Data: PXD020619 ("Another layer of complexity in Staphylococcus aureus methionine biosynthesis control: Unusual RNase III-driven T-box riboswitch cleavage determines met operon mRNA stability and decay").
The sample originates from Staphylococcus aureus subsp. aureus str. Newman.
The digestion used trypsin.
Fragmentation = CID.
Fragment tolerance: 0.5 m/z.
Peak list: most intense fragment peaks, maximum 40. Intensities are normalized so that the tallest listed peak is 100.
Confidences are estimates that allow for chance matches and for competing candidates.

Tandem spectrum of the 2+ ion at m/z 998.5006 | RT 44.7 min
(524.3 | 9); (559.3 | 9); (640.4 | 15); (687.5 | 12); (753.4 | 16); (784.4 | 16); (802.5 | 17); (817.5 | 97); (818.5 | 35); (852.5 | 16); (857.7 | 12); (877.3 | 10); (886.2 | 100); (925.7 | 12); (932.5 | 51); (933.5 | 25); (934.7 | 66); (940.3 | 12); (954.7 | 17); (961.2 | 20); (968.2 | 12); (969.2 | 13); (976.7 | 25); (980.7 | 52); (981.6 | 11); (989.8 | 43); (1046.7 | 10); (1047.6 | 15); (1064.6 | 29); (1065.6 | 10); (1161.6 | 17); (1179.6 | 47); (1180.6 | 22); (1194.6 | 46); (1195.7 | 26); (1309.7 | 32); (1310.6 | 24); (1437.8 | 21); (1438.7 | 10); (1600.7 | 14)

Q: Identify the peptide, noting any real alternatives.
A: KPGLYKDFDDGHVYVSR 99%

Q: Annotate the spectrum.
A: 524.3: y4 or y9^2+, 559.3: b5, 687.5: b6, 784.4: b7-18, 802.5: b7, 817.5: y7, 818.5: y7 M+1, 857.7: y14^2+, 886.2: y15^2+, 932.5: y8, 933.5: y8 M+1, 934.7: y16^2+, 989.8: parent-18^2+, 1047.6: y9, 1064.6: b9, 1065.6: b9 M+1, 1161.6: b10-18, 1179.6: b10, 1180.6: b10 M+1, 1194.6: y10, 1195.7: y10 M+1, 1309.7: y11, 1310.6: y11 M+1, 1437.8: y12, 1438.7: y12 M+1, 1600.7: y13

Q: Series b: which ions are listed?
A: b5, b6, b7, b9 and b10.

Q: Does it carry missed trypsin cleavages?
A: The number of missed sites is 1: after K6.

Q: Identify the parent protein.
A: Alkaline shock response membrane anchor protein AmaP (NWMN_2088, A0A0H3K9V4), residues 76 to 92.